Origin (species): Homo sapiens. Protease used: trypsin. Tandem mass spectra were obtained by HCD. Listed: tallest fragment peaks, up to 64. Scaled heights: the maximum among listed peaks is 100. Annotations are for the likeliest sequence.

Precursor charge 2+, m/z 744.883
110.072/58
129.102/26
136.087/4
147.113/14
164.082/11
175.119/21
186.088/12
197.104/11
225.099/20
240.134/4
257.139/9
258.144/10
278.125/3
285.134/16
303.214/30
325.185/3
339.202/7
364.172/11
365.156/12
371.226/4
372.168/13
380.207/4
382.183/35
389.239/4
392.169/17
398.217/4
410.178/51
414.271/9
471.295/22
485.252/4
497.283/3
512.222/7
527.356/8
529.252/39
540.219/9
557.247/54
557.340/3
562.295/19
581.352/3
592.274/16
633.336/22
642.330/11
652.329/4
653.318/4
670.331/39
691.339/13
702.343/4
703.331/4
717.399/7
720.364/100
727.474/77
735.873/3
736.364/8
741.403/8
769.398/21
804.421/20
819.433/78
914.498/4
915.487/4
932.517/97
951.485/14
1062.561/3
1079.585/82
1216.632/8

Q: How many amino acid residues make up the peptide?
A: 14 residues in total.

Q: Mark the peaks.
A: 147.113: y1 +K | 303.214: y2 +R | 562.295: y5 +GSD | 633.336: y6 +A | 720.364: y7 +S | 819.433: y8 +V | 932.517: y9 +L | 1079.585: y10 +F | 186.088: b2 +AN | 410.178: b4 +SH | 557.247: b5 +F | 670.331: b6 +L | 769.398: b7 +V | 129.102: y1-H2O | 703.331: y7-NH3 | 914.498: y9-H2O | 915.487: y9-NH3 | 1062.561: y10-NH3 | 392.169: b4-H2O | 540.219: b5-NH3 | 382.183: a4 | 529.252: a5 | 741.403: a7 | 735.873: p-H2O^2 | 736.364: p-NH3^2 | 197.104: SH-CO internal | 225.099: SH internal | 240.134: VSA-H2O internal | 257.139: HF-CO internal | 258.144: VSA internal | 285.134: HF internal | 371.226: LVSA internal | 372.168: SHF internal | 398.217: HFL internal | 485.252: SHFL internal | 110.072: imm H

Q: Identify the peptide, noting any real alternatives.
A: ANSHFLVSAGSDRK
Posterior probability: 99%
Alternative assignments: -

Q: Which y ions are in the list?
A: y1, y2, y5, y6, y7, y8, y9 and y10.

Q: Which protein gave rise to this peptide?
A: General transcription factor 3C polypeptide 2 (GTF3C2, Q8WUA4), residues 624 to 637.

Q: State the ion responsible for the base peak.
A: m/z 720.364 represents y7, namely the last 7 residues (SAGSDRK), charge 1+.